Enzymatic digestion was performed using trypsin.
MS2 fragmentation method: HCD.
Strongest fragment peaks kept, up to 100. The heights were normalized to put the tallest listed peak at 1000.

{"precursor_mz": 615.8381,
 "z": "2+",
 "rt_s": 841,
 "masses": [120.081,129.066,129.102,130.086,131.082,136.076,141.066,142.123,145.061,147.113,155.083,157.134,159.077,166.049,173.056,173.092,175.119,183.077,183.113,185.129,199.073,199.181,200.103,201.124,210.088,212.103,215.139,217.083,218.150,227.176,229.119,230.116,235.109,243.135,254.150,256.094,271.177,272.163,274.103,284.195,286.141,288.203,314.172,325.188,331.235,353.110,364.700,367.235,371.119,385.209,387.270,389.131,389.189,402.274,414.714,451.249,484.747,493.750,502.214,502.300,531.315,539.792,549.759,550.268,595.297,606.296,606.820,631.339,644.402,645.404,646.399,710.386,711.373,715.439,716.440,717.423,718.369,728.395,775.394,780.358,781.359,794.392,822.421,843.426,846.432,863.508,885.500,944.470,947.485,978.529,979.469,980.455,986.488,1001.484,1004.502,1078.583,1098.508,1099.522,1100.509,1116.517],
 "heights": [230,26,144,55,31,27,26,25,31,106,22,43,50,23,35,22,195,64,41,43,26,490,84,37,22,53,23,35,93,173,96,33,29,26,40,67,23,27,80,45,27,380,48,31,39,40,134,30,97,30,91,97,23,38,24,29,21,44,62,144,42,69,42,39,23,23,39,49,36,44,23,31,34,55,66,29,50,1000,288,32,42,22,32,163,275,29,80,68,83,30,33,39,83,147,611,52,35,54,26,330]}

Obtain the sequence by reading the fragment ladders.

The precursor at m/z 615.8381, charge 2+, has a neutral mass of 1229.662 Da.

Reading the y ions from the C-terminus, with water plus a proton (19.018) as the start:
y1 175.119: +156.101 = R
y2 288.203: +113.084 = L/I
y4 502.300: +214.097 = a gap, perhaps D + V
y6 718.369: +216.069 = a gap, perhaps D + T, or E + S
y7 775.394: +57.025 = G
y8 846.432: +71.038 = A
y9 947.485: +101.053 = T
y10 1004.502: +57.017 = G
Gap from the last y ion to MH+: 226.17 = perhaps L/I + L/I

b ladder as read from the N-terminus, with a proton (1.007) as the base:
b2 227.176: +226.169 = perhaps L/I + L/I
b3 284.195: +57.019 = G

So far the sequence reads <gap 226.169>GTAG<gap 216.069><gap 214.097>LR, with masses in place of the unread parts. L is written for L/I.

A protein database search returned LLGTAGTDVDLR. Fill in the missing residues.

LL accounts for the 226.169 gap (calc. 226.168).
TD accounts for the 216.069 gap (calc. 216.075).
VD accounts for the 214.097 gap (calc. 214.095).
Its calculated mass is 1229.662 Da, and the precursor gives 1229.662.

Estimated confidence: 99%
Fragment annotation: {"175.12": "y1", "199.18": "a2", "212.10": "internal GTA-H2O", "227.18": "b2", "230.12": "internal GTA", "254.15": "internal LGT-H2O", "256.09": "internal GTD-H2O", "271.18": "y2-NH3", "272.16": "internal LGT", "274.10": "internal GTD", "284.20": "b3", "288.20": "y2", "367.24": "b4-H2O", "414.71": "y8-H2O^2", "493.75": "y10-H2O^2", "502.30": "y4", "711.37": "b8-H2O", "718.37": "y6", "775.39": "y7", "846.43": "y8", "947.49": "y9", "986.49": "y10-H2O", "1004.50": "y10"}